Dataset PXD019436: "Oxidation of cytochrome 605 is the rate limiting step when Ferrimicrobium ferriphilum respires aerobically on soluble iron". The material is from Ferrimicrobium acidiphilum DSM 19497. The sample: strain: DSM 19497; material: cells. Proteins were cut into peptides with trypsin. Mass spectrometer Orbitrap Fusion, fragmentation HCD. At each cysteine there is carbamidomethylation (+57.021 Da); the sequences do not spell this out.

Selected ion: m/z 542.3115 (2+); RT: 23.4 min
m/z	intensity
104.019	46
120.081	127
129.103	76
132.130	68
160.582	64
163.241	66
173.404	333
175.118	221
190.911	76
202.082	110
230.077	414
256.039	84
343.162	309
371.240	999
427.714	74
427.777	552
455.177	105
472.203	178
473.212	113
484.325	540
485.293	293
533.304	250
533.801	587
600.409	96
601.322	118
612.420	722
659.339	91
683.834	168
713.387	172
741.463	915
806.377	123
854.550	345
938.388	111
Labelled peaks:
- 175.118: y(1)
- 371.240: y(3)
- 484.325: y(4)
- 612.420: y(5)
- 741.463: y(6)
- 854.550: y(7)
- 427.777: y(7) 2+
- 485.293: y(8) 2+
- 230.077: b(2)
- 343.162: b(3)
- 472.203: b(4)
- 713.387: b(6)
- 455.177: b(4)-NH3
- 202.082: a(2)
- 533.304: prec-H2O 2+
- 533.801: prec-NH3 2+
Best match: NDLEKIPVR, 0.99
Modifications: none; Precursor mass error: +0.0 ppm; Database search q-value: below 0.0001; Protein: ATP-binding protein (FEAC_07720, A0A0D8FVM5); Measured neutral mass: 1082.608 Da; Order not fixed by the main ion series: P7-V8